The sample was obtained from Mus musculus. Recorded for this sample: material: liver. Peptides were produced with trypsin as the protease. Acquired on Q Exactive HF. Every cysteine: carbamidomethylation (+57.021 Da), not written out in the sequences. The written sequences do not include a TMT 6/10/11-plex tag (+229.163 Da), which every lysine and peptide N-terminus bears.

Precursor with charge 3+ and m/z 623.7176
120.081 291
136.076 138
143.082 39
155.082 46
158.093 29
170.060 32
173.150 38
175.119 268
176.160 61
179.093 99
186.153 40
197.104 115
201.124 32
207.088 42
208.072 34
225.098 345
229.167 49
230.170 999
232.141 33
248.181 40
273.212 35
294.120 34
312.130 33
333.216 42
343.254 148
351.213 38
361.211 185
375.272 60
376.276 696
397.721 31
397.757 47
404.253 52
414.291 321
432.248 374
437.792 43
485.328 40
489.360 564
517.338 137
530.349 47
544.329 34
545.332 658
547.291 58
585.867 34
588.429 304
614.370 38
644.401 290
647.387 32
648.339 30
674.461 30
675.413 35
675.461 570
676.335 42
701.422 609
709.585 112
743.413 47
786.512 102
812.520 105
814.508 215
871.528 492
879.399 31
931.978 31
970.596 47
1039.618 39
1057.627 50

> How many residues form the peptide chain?
14 residues in total.

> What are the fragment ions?
int(SH-CO) (197.10) | int(SH-H2O) (207.09) | int(SH) (225.10) | tag ion (230.17) | int(SHS-H2O) (294.12) | int(SHS) (312.13) | a(1) (333.22) | b(1) (361.21) | y(1) (376.28) | y(5)-H2O²⁺ (397.76) | a(2) (404.25) | b(2) (432.25) | y(2) (489.36) | a(3) (517.34) | b(3) (545.33) | y(3) (588.43) | b(4) (644.40) | y(4) (675.46) | b(5) (701.42) | a(6) (786.51) | y(5) (812.52) | b(6) (814.51) | b(7) (871.53) | b(8) (970.60) | b(9)-H2O (1039.62) | b(9) (1057.63)

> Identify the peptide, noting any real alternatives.
  MALVGLGVSHSVLK - confident, 99%